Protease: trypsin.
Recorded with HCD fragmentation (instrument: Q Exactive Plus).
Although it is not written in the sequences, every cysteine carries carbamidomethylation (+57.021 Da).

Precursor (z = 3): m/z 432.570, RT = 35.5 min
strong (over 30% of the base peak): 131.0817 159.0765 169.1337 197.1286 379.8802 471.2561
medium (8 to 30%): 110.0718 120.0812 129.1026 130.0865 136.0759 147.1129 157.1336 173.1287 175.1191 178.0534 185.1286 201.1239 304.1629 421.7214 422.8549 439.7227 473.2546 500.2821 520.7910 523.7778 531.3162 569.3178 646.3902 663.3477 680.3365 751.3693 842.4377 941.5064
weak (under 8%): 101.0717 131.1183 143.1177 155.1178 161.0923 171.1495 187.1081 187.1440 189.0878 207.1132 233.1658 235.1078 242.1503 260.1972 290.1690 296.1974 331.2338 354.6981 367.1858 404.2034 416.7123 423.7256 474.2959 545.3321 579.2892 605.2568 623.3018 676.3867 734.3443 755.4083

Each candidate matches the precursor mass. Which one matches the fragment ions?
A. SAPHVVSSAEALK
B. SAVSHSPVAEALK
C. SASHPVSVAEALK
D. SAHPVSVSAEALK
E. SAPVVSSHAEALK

E, peptide SAPVVSSHAEALK. In terms of matched b and y ions, the counts are 7 for A, 6 for B, 7 for C, 7 for D and 12 for E.

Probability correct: 0.99
Fragment matches: 110.07 -> H immonium; 129.10 -> y1-H2O; 130.09 -> y1-NH3; 131.08 -> a2; 147.11 -> y1; 159.08 -> b2; 260.20 -> y2; 296.20 -> internal PVV; 331.23 -> y3; 379.88 -> y11+++; 421.72 -> y8++; 471.26 -> y9++; 520.79 -> y10++; 531.32 -> y5; 569.32 -> y11++; 755.41 -> y7; 842.44 -> y8; 941.51 -> y9